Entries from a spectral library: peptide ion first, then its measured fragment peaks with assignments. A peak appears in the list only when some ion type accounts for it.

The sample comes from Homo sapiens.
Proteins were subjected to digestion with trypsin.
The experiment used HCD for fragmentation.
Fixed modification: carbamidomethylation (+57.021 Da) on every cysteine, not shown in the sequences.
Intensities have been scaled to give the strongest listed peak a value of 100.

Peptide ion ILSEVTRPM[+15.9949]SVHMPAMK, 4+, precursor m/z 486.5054
110.072	30	H immonium
129.103	24	y_1-H2O
130.087	15	y_1-NH3
141.103	7	int(PA-CO)
147.113	15	y_1
169.098	19	int(PA)
173.130	9	int(LS-CO)
183.114	3	int(LS-H2O)
189.088	37	int(SE-CO)
199.072	3	int(SE-H2O)
199.181	100	a_2
201.124	13	int(LS)
217.083	43	int(SE)
223.627	2	y_4^2
227.176	22	b_2
258.158	2	int(TR)
260.146	4	y_2-H2O
269.108	7	int(HM)
278.155	19	y_2
300.137	15	int(MPA)
349.191	2	y_3
357.225	3	int(VTR)
357.678	3	y_6^2
428.237	2	y_4-H2O
429.235	2	int(LSEV)
446.245	59	y_4
577.286	12	y_5
701.353	4	y_12^2
714.346	8	y_6
718.878	7	y_13-CH4SO^2
750.882	10	y_13^2
Confidence in the match: firm, 99%

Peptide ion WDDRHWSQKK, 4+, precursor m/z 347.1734
110.072	11	H immonium
129.102	64	y_1-H2O
130.086	18	y_1-NH3
147.113	21	y_1
159.092	100	W immonium
275.208	7	y_2
323.851	5	y_7^3
330.181	3	y_5-NH3^2
338.693	4	y_5^2
342.917	44	precursor-NH3^4
343.167	28	precursor-NH3^4+i
355.655	9	b_5^2
362.194	23	y_8^3
400.535	45	y_9^3
490.297	16	y_4
492.212	6	b_7^2
676.377	6	y_5
Confidence in the match: firm, 99%

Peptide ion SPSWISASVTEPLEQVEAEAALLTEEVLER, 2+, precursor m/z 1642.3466
175.118	13	y_1
185.091	10	b_2
254.112	10	b_3-H2O
272.123	10	b_3
304.160	14	y_2
371.169	17	int(PSW)
417.247	30	y_3
430.207	11	a_4
440.193	43	b_4-H2O
458.203	58	b_4
543.291	17	a_5
553.273	18	b_5-H2O
571.287	67	b_5
640.305	10	b_6-H2O
645.350	17	y_5
658.312	17	b_6
711.342	38	b_7-H2O
729.356	18	b_7
774.392	19	y_6
798.368	36	b_8-H2O
816.383	34	b_8
875.438	80	y_7
897.445	57	b_9-H2O
915.464	10	b_9
988.525	69	y_8
1101.599	50	y_9
1127.524	35	b_11-H2O
1145.542	47	b_11
1172.629	44	y_10
1243.691	63	y_11
1372.734	18	y_12
1443.755	37	y_13
1572.780	56	y_14
1633.333	13	precursor-H2O^2
1633.819	30	precursor-NH3^2
2139.136	66	y_19
2140.123	100	y_19+i
2369.187	19	y_21
Confidence in the match: good, 90%

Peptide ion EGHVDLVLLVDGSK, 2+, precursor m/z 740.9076
110.072	83	H immonium
129.103	20	y_1-H2O
130.087	13	y_1-NH3
147.114	17	y_1
185.165	5	int(LV-CO)
195.089	13	int(GH)
209.141	25	int(HV-CO)
213.161	9	int(LV)
216.135	5	y_2-H2O
227.177	6	int(LL)
229.119	8	int(DL)
234.146	10	y_2
237.136	25	int(HV)
273.157	8	y_3-H2O
291.168	86	y_3
294.157	6	int(GHV)
306.121	92	b_3-H2O
324.132	100	b_3
326.246	12	int(LVL)
328.189	27	int(VDL)
352.163	12	int(HVD)
388.184	8	y_4-H2O
395.207	18	a_4
405.190	16	b_4-H2O
406.195	53	y_4
409.182	5	int(GHVD)
423.201	16	b_4
441.273	29	int(DLVL)
487.256	8	y_5-H2O
505.264	41	y_5
520.218	78	b_5-H2O
538.228	16	b_5
618.350	37	y_6
623.318	7	a_6
633.303	31	b_6-H2O
651.313	22	b_6
713.420	5	y_7-H2O
731.435	49	y_7
732.377	22	b_7-H2O
750.381	19	b_7
830.502	30	y_8
845.454	11	b_8-H2O
863.467	16	b_8
943.588	23	y_9
976.551	9	b_9
1040.608	6	y_10-H2O
1058.615	68	y_10
1157.683	29	y_11
Confidence in the match: firm, 99%

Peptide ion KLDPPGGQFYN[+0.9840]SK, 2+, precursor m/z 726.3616
120.081	1	F immonium
129.102	32	y_1-H2O
130.086	2	y_1-NH3
136.076	2	Y immonium
147.113	4	y_1
185.092	4	int(DP-CO)
213.087	2	int(DP)
216.134	3	y_2-H2O
224.176	5	b_2-H2O
225.160	2	b_2-NH3
234.145	25	y_2
242.186	5	b_2
329.218	6	a_3
339.203	11	b_3-H2O
340.186	7	b_3-NH3
349.172	5	y_3
357.213	68	b_3
437.215	2	int(PPGGQ)
454.266	2	b_4
499.732	4	y_9^2
512.235	3	y_4
548.259	25	y_10^2
584.286	2	int(PPGGQF)
605.774	1	y_11^2
659.300	3	y_5
717.360	2	precursor-H2O^2
717.855	3	precursor-NH3^2
793.421	4	b_8
844.382	3	y_7
901.404	9	y_8
940.494	3	b_9
980.440	2	y_9-H2O
998.458	22	y_9
1077.503	8	y_10-H2O
1095.511	100	y_10
1103.556	2	b_10
1210.537	8	y_11
1218.574	10	b_11
1305.605	2	b_12
Confidence in the match: firm, 99%